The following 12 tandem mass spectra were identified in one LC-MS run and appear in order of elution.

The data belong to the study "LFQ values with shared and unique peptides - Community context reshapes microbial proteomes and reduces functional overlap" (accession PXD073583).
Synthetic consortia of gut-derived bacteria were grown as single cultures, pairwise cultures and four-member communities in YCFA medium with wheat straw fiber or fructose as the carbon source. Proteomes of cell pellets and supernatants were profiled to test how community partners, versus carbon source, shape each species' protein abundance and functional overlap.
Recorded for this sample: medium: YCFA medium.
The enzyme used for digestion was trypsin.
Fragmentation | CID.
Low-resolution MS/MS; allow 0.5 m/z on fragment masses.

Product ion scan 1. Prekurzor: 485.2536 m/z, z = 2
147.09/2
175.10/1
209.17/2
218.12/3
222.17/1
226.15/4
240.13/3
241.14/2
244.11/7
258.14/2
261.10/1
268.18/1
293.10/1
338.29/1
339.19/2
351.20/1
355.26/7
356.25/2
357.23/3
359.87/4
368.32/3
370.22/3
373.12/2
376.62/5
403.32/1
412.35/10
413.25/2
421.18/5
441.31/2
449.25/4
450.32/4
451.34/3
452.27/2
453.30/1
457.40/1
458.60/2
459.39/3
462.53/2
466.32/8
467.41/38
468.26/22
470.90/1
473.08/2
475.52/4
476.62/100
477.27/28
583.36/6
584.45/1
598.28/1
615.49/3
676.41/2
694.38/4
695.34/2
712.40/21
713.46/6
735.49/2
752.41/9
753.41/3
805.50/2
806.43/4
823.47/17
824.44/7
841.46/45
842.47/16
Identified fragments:
y2	218.12
y3	355.26
y5	583.36
y6	712.40
y7	841.46
b5	615.49
b6	752.41
b7	823.47
y4-H2O	466.32
y6-H2O	694.38
b2-H2O	240.13
b3-NH3	370.22
b7-NH3	806.43
b7 2+ or y7-H2O 2+	412.35
prec-H2O 2+	476.62
y3 isotope	356.25
y5 isotope	584.45
y6 isotope	713.46
b6 isotope	753.41
y7 isotope	842.47
Rank 1: KEEVEHAK
Assignment confidence: 0.99
Theoretical neutral mass: 968.4927 Da
Precursor error: -0.1 ppm
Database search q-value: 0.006

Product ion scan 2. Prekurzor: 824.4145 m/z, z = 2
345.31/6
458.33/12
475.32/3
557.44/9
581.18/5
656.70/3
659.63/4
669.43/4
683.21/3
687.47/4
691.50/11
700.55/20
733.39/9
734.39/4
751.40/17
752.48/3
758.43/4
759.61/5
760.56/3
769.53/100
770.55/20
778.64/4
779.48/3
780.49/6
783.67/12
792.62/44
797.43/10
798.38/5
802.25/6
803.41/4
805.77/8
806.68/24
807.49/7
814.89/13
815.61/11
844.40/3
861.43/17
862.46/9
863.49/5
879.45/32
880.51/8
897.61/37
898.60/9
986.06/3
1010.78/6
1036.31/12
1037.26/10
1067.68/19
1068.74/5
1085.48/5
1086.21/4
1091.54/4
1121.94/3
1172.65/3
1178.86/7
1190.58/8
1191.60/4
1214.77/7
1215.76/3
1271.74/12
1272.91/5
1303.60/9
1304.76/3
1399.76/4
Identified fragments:
y3	345.31
y4	458.33
y5	557.44
y7	769.53
y8	897.61
y9	1010.78
y10	1067.68
y11	1214.77
y12	1271.74
y13	1399.76
y13 2+	700.55
b5	581.18
b7	751.40
b8	879.45
b10	1091.54
b11	1190.58
b12	1303.60
y13-H2O 2+	691.50
b7-H2O	733.39
b8-H2O	861.43
b11-H2O	1172.65
prec-H2O 2+	815.61
y7 isotope	770.55
b8-H2O isotope	862.46
y8 isotope	898.60
y10 isotope	1068.74
b11 isotope	1191.60
y11 isotope	1215.76
y12 isotope	1272.91
b12 isotope	1304.76
Rank 1: TM(ox)QGM(ox)GLQPDVIVAR
Assignment confidence: 0.99
Theoretical neutral mass: 1646.8120 Da
Precursor error: +1.5 ppm
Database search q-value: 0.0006

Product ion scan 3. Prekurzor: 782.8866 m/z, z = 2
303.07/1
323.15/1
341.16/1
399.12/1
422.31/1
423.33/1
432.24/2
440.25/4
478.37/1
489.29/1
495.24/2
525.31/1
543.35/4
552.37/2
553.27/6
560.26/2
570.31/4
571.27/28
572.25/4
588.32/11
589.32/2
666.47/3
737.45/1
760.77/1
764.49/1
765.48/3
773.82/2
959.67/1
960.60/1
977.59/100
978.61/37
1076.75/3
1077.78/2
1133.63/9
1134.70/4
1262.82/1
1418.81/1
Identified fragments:
y3	423.33
y4	552.37
y5	666.47
y8	977.59
y9	1076.75
y10	1133.63
b4	432.24
b6	588.32
b6-H2O	570.31
b6-NH3	571.27
b6-NH3 isotope	572.25
b6 isotope	589.32
y8 isotope	978.61
y9 isotope	1077.78
y10 isotope	1134.70
Rank 1: MGNEGVPTLNEYLK
Assignment confidence: 0.99
Theoretical neutral mass: 1563.7603 Da
Precursor error: -1.1 ppm
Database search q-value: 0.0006

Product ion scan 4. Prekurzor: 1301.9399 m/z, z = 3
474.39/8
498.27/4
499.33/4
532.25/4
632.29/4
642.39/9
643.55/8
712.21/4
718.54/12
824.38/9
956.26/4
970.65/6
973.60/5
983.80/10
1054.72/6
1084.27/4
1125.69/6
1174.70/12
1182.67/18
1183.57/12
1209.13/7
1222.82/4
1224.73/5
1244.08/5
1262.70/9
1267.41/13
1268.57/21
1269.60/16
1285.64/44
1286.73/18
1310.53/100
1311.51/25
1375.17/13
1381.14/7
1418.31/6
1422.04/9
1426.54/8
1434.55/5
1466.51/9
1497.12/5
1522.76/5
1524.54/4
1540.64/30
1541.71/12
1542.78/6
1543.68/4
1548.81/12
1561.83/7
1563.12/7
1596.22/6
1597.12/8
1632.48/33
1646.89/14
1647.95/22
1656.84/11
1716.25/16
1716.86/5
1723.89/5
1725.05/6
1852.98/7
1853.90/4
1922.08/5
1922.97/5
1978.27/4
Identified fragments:
y4	474.39
y6	642.39
y11	1054.72
y12	1125.69
y15	1422.04
y17	1646.89
y17 2+	824.38
y24 2+	1182.67
y27 2+	1310.53
b8	956.26
b11	1285.64
b14	1540.64
b31 2+	1596.22
b34 2+	1716.25
y25-H2O 2+	1209.13
b11-NH3	1268.57
b14-H2O	1522.76
b26-H2O 2+	1381.14
y20 2+ or y10	983.80
b11-NH3 isotope	1269.60
b11 isotope	1286.73
b14 isotope	1541.71
Rank 1: MEGQFSEFNSQPSAPTLSFGDPQPQAAAAQAAPAPETK
Assignment confidence: 0.90
Theoretical neutral mass: 3902.8057 Da
Precursor error: -2.0 ppm
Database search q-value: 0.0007

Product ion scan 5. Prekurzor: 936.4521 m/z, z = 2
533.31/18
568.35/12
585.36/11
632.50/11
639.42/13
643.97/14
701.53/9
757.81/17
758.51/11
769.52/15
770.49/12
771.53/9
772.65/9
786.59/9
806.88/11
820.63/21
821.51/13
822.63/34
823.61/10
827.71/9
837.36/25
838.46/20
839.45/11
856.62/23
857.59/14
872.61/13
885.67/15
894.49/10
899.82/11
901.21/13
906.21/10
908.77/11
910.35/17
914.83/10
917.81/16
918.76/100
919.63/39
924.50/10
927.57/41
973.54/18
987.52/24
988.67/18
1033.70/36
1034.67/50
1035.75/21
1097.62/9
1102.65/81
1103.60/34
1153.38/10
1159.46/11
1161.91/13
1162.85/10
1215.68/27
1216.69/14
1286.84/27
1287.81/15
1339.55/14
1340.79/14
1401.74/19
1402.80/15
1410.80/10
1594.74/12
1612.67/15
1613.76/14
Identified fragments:
y5	533.31
y6	632.50
y7	769.52
y8	856.62
y9	987.52
y10	1102.65
y11	1215.68
y12	1286.84
y12 2+	643.97
y13	1401.74
y13 2+	701.53
y15 2+	822.63
b8	885.67
b12	1339.55
b13	1410.80
b15	1612.67
b5-H2O	568.35
b6-H2O	639.42
b15-H2O	1594.74
prec-H2O 2+	927.57
y8 isotope	857.59
y9 isotope	988.67
y11 isotope	1216.69
y12 isotope	1287.81
y13 isotope	1402.80
b15 isotope	1613.76
Rank 1: EVELDALDMSHVASDLK
Assignment confidence: 0.99
Theoretical neutral mass: 1870.8982 Da
Precursor error: -4.6 ppm
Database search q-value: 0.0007

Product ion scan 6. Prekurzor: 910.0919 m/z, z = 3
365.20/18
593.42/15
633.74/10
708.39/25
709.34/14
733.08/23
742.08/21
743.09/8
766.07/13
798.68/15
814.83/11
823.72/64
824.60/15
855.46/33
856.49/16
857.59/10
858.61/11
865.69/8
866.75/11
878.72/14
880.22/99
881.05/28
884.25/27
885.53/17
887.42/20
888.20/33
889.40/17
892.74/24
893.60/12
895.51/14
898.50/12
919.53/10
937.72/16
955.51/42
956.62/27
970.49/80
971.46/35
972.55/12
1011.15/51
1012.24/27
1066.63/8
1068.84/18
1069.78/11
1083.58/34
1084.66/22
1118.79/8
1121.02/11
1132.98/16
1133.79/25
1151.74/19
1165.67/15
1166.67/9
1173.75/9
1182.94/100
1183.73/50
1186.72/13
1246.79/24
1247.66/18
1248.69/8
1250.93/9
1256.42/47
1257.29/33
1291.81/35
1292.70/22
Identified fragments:
y3	365.20
y5	593.42
y6	708.39
y7	855.46
y8	970.49
y9	1083.58
y15 2+	887.42
b9	955.51
b11	1165.67
b14 2+	742.08
b15 2+	823.72
b16 2+	880.22
b17 2+	937.72
b18 2+	1011.15
b19 2+	1068.84
b20 2+	1132.98
b21 2+	1182.94
b22 2+	1256.42
b23 2+	1291.81
b14-H2O 2+	733.08
b21-H2O 2+	1173.75
y6 isotope	709.34
b9 isotope	956.62
y8 isotope	971.46
y9 isotope	1084.66
Rank 1: HMQVGPAYAPITSEYLDFDEVM(ox)AK
Assignment confidence: 0.99
Theoretical neutral mass: 2727.2560 Da
Precursor error: -0.8 ppm
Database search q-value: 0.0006

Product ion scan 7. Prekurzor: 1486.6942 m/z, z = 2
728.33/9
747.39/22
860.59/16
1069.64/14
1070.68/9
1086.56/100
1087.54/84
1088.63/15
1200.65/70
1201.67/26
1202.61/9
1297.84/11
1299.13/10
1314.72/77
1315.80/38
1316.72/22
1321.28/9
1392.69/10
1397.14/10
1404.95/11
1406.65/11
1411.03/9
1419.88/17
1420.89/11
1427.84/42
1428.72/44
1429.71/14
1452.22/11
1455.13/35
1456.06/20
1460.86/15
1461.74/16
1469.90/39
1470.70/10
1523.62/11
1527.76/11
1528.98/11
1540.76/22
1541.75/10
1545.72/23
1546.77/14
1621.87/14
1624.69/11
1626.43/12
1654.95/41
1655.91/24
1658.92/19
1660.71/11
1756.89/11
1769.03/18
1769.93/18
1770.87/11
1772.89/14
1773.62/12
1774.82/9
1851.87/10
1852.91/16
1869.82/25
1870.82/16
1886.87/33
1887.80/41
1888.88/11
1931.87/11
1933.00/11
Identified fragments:
y6	747.39
y7	860.59
y9	1086.56
y10	1200.65
y11	1314.72
y12	1427.84
y13	1540.76
y14	1654.95
y15	1769.03
b13	1545.72
b14	1658.92
b15	1772.89
b16	1886.87
y9-NH3	1069.64
b13-H2O	1527.76
b16-NH3	1869.82
y9-NH3 isotope	1070.68
y9 isotope	1087.54
y10 isotope	1201.67
y11 isotope	1315.80
y12 isotope	1428.72
y13 isotope	1541.75
b13 isotope	1546.77
y14 isotope	1655.91
y15 isotope	1769.93
b16-NH3 isotope	1870.82
b16 isotope	1887.80
Rank 1: TMDTVSQYDYNNLLNNPELMNQLNK
Assignment confidence: 0.90
Theoretical neutral mass: 2971.3692 Da
Precursor error: +1.6 ppm
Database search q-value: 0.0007

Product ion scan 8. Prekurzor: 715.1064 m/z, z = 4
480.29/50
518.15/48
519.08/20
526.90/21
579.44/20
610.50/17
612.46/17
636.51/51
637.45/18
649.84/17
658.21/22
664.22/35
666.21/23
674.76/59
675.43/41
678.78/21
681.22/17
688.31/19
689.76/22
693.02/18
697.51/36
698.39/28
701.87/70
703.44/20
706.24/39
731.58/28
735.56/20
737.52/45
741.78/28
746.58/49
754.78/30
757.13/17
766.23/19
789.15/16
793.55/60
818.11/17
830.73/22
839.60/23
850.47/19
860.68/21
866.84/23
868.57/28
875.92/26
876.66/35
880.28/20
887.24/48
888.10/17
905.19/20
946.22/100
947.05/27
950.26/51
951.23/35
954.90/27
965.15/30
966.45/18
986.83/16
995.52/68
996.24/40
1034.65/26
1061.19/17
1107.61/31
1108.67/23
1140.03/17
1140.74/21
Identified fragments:
y4	480.29
y5	579.44
y6	636.51
y7	737.52
y8	868.57
b9	876.66
b12 2+	610.50
b14 2+	731.58
b15 2+	789.15
b16 2+	839.60
b18 2+	946.22
b19 2+	995.52
y6 isotope	637.45
Rank 1: AGLEGYEVGKNTELDTVNVMTGVFTGR
Assignment confidence: 0.90
Theoretical neutral mass: 2856.3964 Da
Precursor error: +0.0 ppm
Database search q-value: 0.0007

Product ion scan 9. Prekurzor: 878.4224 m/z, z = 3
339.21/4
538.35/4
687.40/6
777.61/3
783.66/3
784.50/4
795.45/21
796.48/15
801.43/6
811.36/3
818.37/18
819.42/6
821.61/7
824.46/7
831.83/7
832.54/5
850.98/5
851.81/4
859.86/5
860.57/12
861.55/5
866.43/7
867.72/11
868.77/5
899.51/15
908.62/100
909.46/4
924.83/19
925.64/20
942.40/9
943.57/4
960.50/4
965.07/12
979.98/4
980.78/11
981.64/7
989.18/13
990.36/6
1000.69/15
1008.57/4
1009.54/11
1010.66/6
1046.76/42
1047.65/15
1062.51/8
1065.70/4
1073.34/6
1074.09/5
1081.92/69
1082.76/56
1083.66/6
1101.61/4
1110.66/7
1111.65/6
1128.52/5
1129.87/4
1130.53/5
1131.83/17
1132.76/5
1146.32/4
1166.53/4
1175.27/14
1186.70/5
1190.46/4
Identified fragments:
y7	899.51
y8	1062.51
y10	1190.46
y16 2+	908.62
y17 2+	965.07
y18 2+	1000.69
y19 2+	1081.92
b7	818.37
b16 2+	867.72
b6-H2O	687.40
b7-NH3	801.43
b7 isotope	819.42
Rank 1: ENVQYAIGPQIDDGAYYDFVIDK
Assignment confidence: 0.90
Theoretical neutral mass: 2632.2333 Da
Precursor error: +4.6 ppm
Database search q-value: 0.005

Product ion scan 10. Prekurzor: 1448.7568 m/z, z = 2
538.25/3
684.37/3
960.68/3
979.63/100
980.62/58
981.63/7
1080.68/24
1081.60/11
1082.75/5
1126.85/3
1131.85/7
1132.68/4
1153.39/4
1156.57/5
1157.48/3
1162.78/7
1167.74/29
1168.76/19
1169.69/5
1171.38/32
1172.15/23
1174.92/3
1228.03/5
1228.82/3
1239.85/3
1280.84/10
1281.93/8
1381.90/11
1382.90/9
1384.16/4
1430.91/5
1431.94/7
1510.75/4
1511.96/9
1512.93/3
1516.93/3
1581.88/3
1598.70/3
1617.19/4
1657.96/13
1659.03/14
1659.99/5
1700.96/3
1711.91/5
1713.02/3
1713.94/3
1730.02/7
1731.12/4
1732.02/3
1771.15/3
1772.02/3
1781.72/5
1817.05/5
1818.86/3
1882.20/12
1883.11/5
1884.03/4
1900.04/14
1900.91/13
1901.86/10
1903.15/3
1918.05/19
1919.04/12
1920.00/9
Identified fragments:
y8	979.63
y9	1080.68
y10	1167.74
y11	1280.84
y12	1381.90
y13	1510.75
y14	1657.96
y15	1771.15
y16	1900.04
y21 2+	1171.38
b12	1239.85
b16	1730.02
b17	1817.05
b18	1918.05
b16-H2O	1711.91
y8 isotope	980.62
y9 isotope	1081.60
y10 isotope	1168.76
y11 isotope	1281.93
y12 isotope	1382.90
y14 isotope	1659.03
b16-H2O isotope	1713.02
b16 isotope	1731.12
y15 isotope	1772.02
y16 isotope	1900.91
b18 isotope	1919.04
Rank 1: ITVEIPGATDEIFETLSTPGNLYFIR
Assignment confidence: 0.90
Theoretical neutral mass: 2895.4906 Da
Precursor error: +2.9 ppm
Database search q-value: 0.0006

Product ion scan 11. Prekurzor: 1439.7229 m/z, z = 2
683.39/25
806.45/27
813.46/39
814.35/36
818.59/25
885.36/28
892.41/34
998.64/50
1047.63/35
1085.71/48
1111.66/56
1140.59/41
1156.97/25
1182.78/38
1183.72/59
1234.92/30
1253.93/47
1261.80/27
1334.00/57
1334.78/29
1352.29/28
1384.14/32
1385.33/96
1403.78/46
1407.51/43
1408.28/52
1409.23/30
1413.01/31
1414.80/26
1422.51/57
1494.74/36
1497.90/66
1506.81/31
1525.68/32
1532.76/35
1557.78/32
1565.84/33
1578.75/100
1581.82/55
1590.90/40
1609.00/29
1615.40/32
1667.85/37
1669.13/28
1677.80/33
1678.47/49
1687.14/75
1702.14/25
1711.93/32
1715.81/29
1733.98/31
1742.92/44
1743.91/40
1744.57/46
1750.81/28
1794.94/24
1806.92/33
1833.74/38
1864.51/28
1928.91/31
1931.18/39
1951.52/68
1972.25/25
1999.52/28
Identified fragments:
y5	683.39
y7	885.36
y8	998.64
y9	1111.66
y10	1182.78
y13	1497.90
y15	1667.85
b10	1140.59
b14	1494.74
b15-NH3	1609.00
b17-NH3	1750.81
Rank 1: ENQVDIDPQTAGLLMAAILSDTLMYR
Assignment confidence: 0.90
Theoretical neutral mass: 2877.4252 Da
Precursor error: +2.1 ppm
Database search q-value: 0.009

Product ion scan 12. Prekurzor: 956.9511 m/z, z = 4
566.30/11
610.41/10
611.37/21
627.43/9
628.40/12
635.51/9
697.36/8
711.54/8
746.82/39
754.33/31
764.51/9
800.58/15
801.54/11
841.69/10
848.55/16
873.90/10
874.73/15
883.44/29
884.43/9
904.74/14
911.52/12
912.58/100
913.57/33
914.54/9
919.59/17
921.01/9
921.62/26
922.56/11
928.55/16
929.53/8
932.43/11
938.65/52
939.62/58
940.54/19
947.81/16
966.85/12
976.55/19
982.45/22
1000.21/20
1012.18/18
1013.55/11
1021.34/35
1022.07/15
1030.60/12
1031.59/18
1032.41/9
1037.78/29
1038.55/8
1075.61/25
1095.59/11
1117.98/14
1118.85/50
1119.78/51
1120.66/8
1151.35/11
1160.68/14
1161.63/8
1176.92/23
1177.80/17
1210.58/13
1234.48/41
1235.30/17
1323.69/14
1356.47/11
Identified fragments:
y8	921.62
y14 2+	800.58
y17 2+	1021.34
y19 2+	1118.85
y19 3+	746.82
y20 2+	1176.92
y21 2+	1234.48
y23 2+	1356.47
y27 3+	1037.78
b9	928.55
b7-H2O	697.36
b9-NH3	911.52
y8 isotope	922.56
b9 isotope	929.53
Rank 1: DGTTVQLNVGEDEDDPVFFFSDLLIHLAAEQM(ox)DK
Assignment confidence: 0.90
Theoretical neutral mass: 3823.7775 Da
Precursor error: -0.6 ppm
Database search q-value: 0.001